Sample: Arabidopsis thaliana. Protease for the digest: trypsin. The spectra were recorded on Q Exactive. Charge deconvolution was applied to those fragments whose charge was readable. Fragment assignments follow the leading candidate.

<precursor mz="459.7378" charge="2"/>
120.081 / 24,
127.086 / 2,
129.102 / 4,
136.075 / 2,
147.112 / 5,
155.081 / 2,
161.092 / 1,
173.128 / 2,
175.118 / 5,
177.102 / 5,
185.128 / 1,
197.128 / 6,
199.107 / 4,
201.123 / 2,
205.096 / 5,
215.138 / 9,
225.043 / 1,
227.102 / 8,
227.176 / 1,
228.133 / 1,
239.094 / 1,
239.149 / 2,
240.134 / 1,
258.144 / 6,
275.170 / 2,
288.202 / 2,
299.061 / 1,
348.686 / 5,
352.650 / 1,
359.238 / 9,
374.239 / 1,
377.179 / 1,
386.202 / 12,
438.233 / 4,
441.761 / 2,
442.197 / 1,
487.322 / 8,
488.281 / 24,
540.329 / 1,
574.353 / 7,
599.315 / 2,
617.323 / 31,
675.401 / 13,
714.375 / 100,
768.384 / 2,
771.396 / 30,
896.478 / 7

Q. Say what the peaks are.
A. [(120.081, "F immonium"), (127.086, "internal-GP-CO"), (155.081, "internal-GP"), (175.118, "y1"), (177.102, "a2"), (185.128, "internal-AI"), (199.107, "internal-PE-CO"), (205.096, "b2"), (227.102, "internal-PE"), (288.202, "y2"), (348.686, "y6-H2O²⁺"), (359.238, "y3"), (386.202, "y7²⁺"), (488.281, "y4"), (599.315, "y5-H2O"), (617.323, "y5"), (714.375, "y6"), (771.396, "y7")]

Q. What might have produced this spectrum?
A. FGPEEAIR (0.99)

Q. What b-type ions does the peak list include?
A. b2.

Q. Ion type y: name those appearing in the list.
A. y1, y2, y3, y4, y5, y6 and y7.

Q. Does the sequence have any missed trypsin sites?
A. None present.

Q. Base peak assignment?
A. The peak at m/z 714.375 is assigned to y6, which represents the last 6 residues (PEEAIR), charge 1+.